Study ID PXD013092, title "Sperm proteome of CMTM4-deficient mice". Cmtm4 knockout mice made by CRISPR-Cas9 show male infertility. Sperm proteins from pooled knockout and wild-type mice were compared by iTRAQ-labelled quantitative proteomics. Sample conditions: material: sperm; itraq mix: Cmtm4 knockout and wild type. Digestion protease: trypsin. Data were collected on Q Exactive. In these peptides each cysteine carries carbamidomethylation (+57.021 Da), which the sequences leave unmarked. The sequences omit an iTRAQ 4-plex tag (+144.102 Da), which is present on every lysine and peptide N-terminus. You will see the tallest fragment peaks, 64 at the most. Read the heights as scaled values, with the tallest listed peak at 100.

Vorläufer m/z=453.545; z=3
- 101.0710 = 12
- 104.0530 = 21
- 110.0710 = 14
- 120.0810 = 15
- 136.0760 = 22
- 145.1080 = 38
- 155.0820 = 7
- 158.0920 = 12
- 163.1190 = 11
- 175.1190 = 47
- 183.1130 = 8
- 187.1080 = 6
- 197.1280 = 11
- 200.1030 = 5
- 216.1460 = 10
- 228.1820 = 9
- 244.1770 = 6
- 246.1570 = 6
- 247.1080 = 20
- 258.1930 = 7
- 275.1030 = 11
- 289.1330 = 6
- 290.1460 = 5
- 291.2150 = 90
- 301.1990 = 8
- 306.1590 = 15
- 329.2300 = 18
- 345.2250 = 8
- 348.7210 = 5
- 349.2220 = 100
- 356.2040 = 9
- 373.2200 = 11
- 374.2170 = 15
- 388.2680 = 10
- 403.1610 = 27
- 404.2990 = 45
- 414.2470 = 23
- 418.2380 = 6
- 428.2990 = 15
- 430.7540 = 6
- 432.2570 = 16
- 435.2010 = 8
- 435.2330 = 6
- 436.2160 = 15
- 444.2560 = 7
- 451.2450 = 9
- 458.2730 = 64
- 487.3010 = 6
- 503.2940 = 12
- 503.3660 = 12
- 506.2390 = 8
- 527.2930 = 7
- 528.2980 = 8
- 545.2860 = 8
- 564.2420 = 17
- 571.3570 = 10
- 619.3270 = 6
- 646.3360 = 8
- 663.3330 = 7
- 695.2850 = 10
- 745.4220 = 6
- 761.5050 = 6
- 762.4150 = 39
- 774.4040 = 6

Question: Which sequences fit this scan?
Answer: TVSMTMEEMR
How sure: 0.99

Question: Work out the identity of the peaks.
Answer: 104.05 imm M, 145.11 whole tag, 158.09 y1-NH3, 175.12 y1, 246.16 b1, 289.13 y2-NH3, 306.16 y2, 345.23 b2, 414.25 b3-H2O, 432.26 b3, 435.20 y3, 545.29 b4-H2O, 564.24 y4, 646.34 b5-H2O, 695.29 y5